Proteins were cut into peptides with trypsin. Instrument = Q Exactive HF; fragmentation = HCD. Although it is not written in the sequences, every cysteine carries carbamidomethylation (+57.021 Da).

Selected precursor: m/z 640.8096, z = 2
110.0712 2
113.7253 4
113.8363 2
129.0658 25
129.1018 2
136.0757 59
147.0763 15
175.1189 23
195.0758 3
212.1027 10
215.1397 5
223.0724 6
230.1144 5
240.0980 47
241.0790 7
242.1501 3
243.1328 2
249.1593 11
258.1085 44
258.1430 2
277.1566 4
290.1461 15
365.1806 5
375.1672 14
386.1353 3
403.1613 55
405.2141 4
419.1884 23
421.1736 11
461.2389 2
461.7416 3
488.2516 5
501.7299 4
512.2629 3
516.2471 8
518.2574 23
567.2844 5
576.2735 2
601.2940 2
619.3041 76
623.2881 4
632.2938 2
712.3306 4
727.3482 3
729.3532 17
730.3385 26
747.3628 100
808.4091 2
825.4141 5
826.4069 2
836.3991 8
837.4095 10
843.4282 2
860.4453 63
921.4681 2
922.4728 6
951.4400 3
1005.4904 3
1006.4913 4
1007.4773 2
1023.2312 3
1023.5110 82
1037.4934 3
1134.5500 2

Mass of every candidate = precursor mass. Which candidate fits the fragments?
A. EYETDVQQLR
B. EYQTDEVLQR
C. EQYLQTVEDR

Candidate C.

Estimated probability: 99%
Fragment annotation:
y6+ 747.36
y8+ 1023.51
y5+ 619.30
y7+ 860.45
immonium Y 136.08
b3-H2O+ 403.16
b2-H2O+ 240.10
b2+ 258.11
y6-NH3+ 730.34
y4+ 518.26
y3+ 419.19
y1+ 175.12
y6-H2O+ 729.35
y2+ 290.15
b3+ 421.17
internal YL-CO 249.16
b4-H2O+ 516.25
b2-NH3+ 241.08
y9-H2O++ 567.28
a2+ 230.11
y6-H2O++ 365.18
y8-NH3+ 1006.49
internal QYL 405.21
internal YL 277.16
internal LQ 242.15
y8++ 512.26
y5-H2O+ 601.29
y7-NH3+ 843.43
y9-NH3+ 1134.55
precursor-NH3++ 632.29